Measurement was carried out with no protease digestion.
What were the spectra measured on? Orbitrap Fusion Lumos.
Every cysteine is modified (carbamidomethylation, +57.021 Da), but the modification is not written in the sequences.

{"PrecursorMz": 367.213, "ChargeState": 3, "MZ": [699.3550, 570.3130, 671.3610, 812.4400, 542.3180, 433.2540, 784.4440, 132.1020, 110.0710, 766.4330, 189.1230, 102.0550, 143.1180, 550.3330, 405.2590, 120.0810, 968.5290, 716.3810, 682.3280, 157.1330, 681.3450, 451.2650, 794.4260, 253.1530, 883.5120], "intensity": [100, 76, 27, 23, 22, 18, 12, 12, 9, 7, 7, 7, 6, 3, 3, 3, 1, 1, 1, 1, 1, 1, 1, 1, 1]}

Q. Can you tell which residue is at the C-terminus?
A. L/I = leucine or isoleucine.

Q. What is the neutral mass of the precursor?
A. Take the m/z, subtract 1.00728, multiply what remains by 3, and you get 1098.617 Da.

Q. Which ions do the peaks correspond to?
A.
132.1020,y1 +L
189.1230,y2 +G
433.2540,b3 +RLY
570.3130,b4 +H
699.3550,b5 +E
812.4400,b6 +L
968.5290,b8 +VG
681.3450,b5-18
682.3280,b5-17
794.4260,b6-18
405.2590,a3
542.3180,a4
671.3610,a5
784.4440,a6
102.0550,imm(E)
110.0710,imm(H)

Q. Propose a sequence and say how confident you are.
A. RLYHELVGL (0.99)

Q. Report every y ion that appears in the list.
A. y1 and y2.

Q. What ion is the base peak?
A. At m/z 699.3550: b5, corresponding to the first 5 residues (RLYHE), charge 1+.

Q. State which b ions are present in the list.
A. b3, b4, b5, b6 and b8.

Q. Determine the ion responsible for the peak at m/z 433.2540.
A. Ion b3 is the peak at m/z 433.2540: the first 3 residues (RLY), charge 1+.